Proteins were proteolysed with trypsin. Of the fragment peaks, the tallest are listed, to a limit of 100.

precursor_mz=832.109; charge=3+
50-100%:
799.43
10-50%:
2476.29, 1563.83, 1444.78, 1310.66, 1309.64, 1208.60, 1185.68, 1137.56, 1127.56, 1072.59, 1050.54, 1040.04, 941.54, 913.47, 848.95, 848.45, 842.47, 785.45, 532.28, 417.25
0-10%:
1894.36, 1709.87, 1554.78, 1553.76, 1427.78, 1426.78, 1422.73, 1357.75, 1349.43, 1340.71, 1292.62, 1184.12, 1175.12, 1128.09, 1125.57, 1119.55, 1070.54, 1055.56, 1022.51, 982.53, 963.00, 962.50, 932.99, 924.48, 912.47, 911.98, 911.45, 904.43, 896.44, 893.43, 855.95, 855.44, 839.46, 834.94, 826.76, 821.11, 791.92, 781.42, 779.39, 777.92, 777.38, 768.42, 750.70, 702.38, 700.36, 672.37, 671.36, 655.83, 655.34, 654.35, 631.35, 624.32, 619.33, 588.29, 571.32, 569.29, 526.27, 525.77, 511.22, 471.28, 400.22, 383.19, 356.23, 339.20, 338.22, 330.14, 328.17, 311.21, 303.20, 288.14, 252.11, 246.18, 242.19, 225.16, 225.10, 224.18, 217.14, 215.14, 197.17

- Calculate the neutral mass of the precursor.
  2493.305 Da, obtained as 3 × (m/z − 1.00728).

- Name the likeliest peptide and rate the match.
  * KLNSQTIGVMITASHNPAVDNGVK | almost certain

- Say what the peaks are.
  215.14 = TI internal, 224.18 = b2-H2O+, 225.10 = SH internal, 225.16 = b2-NH3+, 242.19 = b2+, 246.18 = y2+, 252.11 = HN internal, 288.14 = GVM internal, 303.20 = y3+, 328.17 = b6-NH3++, 330.14 = NSQ internal, 338.22 = b3-H2O+, 339.20 = b3-NH3+, 356.23 = b3+, 383.19 = PAVD internal, 400.22 = y8++, 417.25 = y4+, 471.28 = b9++, 525.77 = y10++, 532.28 = y5+, 569.29 = y11++, 571.32 = b5+, 631.35 = y6+, 654.35 = b6-H2O+, 672.37 = b6+, 702.38 = y7+, 768.42 = b7-NH3+, 781.42 = y8-H2O+, 785.45 = b7+, 799.43 = y8+, 842.47 = b8+, 848.45 = b16++, 855.44 = y17++, 896.44 = y9-NH3+, 911.98 = y18++, 913.47 = y9+, 941.54 = b9+, 962.50 = y19++, 1050.54 = y10+, 1055.56 = b10-NH3+, 1072.59 = b10+, 1119.55 = y11-H2O+, 1137.56 = y11+, 1185.68 = b11+, 1208.60 = y12+, 1292.62 = y13-NH3+, 1309.64 = y13+, 1357.75 = b13+, 1422.73 = y14+, 1426.78 = b14-H2O+, 1427.78 = b14-NH3+, 1444.78 = b14+, 1553.76 = y15+, 1563.83 = b15-H2O+, 1709.87 = y17+

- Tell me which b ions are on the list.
  b2, b3, b5, b6, b7, b8, b9, b10, b11, b13, b14 and b16.

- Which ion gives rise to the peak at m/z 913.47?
  Assignment for m/z 913.47: y9+, i.e. the last 9 residues (NPAVDNGVK), charge 1+.